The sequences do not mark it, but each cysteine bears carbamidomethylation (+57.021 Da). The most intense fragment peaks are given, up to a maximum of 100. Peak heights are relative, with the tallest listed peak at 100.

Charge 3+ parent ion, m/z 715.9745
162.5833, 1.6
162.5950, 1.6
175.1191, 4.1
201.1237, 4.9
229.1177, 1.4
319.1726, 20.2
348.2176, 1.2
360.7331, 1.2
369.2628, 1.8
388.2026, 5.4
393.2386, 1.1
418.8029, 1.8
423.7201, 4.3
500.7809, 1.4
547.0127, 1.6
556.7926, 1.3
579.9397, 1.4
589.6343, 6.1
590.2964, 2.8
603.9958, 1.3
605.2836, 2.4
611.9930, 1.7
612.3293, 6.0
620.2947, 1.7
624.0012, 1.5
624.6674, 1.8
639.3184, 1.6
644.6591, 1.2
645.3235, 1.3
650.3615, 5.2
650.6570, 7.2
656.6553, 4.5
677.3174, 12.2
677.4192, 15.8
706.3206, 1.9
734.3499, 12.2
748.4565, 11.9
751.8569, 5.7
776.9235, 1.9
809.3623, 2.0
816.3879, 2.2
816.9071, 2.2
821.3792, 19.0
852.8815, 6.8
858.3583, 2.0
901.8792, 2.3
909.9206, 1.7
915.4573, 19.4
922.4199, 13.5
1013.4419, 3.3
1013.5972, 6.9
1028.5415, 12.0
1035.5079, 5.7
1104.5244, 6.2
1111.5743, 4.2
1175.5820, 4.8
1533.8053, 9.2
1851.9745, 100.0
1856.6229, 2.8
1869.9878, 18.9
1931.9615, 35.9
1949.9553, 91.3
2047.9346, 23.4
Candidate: LVRS[+79.9663]RT[+79.9663]AS[+79.9663]LTSGGSVDGSR [0.90]
Mods: phosphorylation on S4, phosphorylation on T6 and phosphorylation on S8
Chemical formula: C76H139N28O38P3
Calculated mass: 2144.9018 Da
Precursor mass error: -0.1 ppm
Matched intensity: 20%
Bonds covered: 9 of 18
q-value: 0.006
Protein: Protein NDRG4 isoform X1 (LOC113043041, A0A6P6JBY3)
Neutral mass: 2144.902 Da
Order taken from the database: L1-R3, S4-S8, S14-D16, G17-S18
What each peak is:
* 175.1191 = y1
* 319.1726 = y3
* 369.2628 = b3
* 388.2026 = b6-H3PO4(2+)
* 423.7201 = b7-H3PO4(2+)
* 620.2947 = y6
* 677.3174 = y7
* 734.3499 = y8
* 821.3792 = y9
* 922.4199 = y10
* 1013.4419 = b8-H3PO4
* 1035.5079 = y11
* 1104.5244 = y12-H3PO4
* 1175.5820 = y13-H3PO4

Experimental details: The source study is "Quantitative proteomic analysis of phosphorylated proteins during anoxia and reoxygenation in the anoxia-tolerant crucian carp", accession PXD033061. Sample species: Carassius carassius. The sample: material: brain; extract: phosphopeptides (TiO2 enrichment). Peptides were generated by digestion with trypsin. Instrument = Q Exactive.